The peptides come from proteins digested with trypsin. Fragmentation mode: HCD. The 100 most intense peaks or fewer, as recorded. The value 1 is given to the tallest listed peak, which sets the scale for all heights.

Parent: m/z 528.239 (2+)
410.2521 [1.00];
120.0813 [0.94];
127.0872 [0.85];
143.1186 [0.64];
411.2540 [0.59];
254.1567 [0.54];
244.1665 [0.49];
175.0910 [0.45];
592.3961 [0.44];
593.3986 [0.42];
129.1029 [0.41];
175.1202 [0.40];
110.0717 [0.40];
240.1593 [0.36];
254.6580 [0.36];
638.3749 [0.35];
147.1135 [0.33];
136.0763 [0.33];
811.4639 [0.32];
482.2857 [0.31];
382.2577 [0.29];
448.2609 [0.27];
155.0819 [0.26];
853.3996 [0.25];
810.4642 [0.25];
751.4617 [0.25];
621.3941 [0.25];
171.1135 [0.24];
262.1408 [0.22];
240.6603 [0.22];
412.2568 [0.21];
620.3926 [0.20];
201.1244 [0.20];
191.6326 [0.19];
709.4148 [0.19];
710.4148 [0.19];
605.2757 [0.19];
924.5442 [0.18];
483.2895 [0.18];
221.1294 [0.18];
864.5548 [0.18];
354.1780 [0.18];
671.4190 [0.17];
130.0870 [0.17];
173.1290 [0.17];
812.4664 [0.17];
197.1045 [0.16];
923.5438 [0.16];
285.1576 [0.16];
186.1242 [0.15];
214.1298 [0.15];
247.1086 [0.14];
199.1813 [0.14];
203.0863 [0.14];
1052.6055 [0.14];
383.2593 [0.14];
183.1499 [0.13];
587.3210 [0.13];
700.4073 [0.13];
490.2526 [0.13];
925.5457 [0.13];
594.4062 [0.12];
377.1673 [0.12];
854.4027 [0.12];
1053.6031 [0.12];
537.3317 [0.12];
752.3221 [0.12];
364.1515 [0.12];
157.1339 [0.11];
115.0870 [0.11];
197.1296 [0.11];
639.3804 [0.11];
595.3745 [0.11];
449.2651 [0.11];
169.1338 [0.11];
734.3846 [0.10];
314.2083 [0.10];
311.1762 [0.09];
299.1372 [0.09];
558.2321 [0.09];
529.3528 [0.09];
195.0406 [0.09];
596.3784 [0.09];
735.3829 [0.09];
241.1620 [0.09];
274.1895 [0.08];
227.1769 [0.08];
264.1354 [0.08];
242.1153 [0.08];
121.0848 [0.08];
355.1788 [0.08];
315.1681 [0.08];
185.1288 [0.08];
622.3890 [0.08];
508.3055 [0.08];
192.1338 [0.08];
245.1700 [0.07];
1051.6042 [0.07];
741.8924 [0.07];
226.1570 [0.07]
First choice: AMTFDLDDK
Posterior probability: 0.99
Other candidates: n/a
Theoretical neutral mass: 1054.4641 Da
Cleavages seen: 6 of 8
Stretches of unproven order: A1-M2, T3-F4
Annotated peaks: y1 at 147.1135, y2 at 262.1408, y3 at 377.1673, y4 at 490.2526, y5 at 605.2757, y7 at 853.3996, b2 at 203.0863, y1-H2O at 129.1029, y1-NH3 at 130.0870, a2 at 175.0910, immonium F at 120.0813, immonium F+i at 121.0848, y7+i at 854.4027